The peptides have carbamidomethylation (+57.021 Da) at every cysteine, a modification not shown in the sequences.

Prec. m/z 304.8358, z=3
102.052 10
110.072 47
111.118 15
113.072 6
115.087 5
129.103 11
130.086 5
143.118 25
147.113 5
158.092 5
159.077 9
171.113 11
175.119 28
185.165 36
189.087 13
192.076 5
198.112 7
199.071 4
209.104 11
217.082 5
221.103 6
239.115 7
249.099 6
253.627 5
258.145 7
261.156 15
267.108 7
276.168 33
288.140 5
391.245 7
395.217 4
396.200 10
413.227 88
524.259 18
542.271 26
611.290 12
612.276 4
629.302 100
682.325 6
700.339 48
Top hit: LVASEHTR
Match confidence: 99%
Mods: none
Formula: C38H65N13O13
Bonds covered: 6 of 7
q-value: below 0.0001
Precursor neutral mass: 911.486 Da
Stretches of unproven order: L1-V2
Marked peaks: 629.302 is y5, 413.227 is y3, 700.339 is y6, 110.072 is Imm-H, 185.165 is a2, 276.168 is y2, 175.119 is y1, 542.271 is y4, 143.118 is VA-28 internal, 524.259 is y4-18, 189.087 is SE-28 internal, 611.290 is y5-18, 171.113 is VA internal, 396.200 is y3-17, 159.077 is AS internal, 267.108 is EH internal, 198.112 is y3-18(2+), 258.145 is VAS internal, 239.115 is HT internal, 249.099 is EH-18 internal, 682.325 is y6-18, 221.103 is HT-18 internal, 158.092 is y1-17, 217.082 is SE internal, 612.276 is y5-17, 395.217 is y3-18, 199.071 is SE-18 internal

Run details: Recorded for this sample: material: cell pellet. The protease used was trypsin. For these measurements the instrument was Q Exactive.